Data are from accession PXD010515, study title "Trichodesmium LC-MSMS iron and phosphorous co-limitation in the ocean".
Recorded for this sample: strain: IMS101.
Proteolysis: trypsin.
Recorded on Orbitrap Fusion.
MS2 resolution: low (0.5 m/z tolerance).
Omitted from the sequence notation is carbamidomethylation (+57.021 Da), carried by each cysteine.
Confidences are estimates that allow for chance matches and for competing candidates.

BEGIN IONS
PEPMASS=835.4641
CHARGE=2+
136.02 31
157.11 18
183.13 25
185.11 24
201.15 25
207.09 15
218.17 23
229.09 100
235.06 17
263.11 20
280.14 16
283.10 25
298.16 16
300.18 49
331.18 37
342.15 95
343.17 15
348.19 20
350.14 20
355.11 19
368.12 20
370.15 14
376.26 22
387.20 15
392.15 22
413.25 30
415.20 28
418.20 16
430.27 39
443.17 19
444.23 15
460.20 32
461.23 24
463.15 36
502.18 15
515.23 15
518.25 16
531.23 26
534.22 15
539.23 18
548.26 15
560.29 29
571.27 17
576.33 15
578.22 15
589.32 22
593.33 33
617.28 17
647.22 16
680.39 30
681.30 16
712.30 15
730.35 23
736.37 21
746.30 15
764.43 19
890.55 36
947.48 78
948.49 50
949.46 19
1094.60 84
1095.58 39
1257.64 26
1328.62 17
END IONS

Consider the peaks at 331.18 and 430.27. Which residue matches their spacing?
For a gap of 99.09, the match is valine (V), with residue mass 99.07.

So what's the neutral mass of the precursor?
Result 1668.914 Da; calc: (m/z − 1.00728) × 2.

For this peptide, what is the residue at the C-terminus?
Lysine, i.e. K.

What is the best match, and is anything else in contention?
LDLAYFGPLSYVLAK 0.99

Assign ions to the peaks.
218.17: y2 +AK, 331.18: y3 +L, 430.27: y4 +V, 593.33: y5 +Y, 680.39: y6 +S, 890.55: y8 +PL, 947.48: y9 +G, 1094.60: y10 +F, 1257.64: y11 +Y, 1328.62: y12 +A, 229.09: b2 +LD, 342.15: b3 +L, 413.25: b4 +A, 548.26: a5, 201.15: a2 or y2-17, 576.33: b5 or y5-17, 136.02: Y immonium, 681.30: y6 13C, 948.49: y9 13C, 1095.58: y10 13C

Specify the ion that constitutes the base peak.
m/z: 229.09 | Ion: b2 | Description: the first 2 residues (LD), charge 1+